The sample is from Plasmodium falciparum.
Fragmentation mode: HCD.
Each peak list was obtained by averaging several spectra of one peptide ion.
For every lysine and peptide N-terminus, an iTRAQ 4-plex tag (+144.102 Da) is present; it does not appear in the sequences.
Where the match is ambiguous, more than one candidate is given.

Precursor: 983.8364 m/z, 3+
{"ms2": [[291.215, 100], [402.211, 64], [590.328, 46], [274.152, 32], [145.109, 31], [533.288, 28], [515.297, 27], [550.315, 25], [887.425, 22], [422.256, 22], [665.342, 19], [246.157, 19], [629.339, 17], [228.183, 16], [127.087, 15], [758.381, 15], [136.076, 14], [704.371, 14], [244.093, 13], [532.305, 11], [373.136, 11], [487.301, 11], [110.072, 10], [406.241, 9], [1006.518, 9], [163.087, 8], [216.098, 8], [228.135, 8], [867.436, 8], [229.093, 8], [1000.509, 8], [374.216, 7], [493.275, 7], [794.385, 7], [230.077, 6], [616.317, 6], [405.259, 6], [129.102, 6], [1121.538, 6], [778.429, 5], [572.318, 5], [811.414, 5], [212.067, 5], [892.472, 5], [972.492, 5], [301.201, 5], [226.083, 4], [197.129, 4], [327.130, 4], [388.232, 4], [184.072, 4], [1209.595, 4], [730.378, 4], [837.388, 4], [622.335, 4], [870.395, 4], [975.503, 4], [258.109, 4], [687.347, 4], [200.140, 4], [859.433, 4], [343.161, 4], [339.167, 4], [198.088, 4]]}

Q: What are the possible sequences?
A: EQINEEINTLNNKDNNIDQMK
Confidence: confident
Not ruled out: nothing close

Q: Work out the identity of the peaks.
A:
145.109,whole tag
198.088,int. NT-H2O
200.140,int. IN-CO
216.098,int. NT
226.083,int. NE-H2O
228.135,int. IN
229.093,int. NN
230.077,int. DN
244.093,int. NE
246.157,a1
274.152,b1
291.215,y1
343.161,int. NID
373.136,int. NEE
374.216,a2
388.232,int. KD
402.211,b2
422.256,y2
487.301,a3
515.297,b3
532.305,y3-H2O
533.288,y3-NH3
550.315,y3
616.317,int. NNKD
629.339,b4
665.342,y4
730.378,a5
758.381,b5
778.429,y5
811.414,y11^2
859.433,a6
870.395,b6-NH3
887.425,b6
892.472,y6
975.503,y14^2
1000.509,b7
1006.518,y7
1121.538,y8
1209.595,y18-NH3^2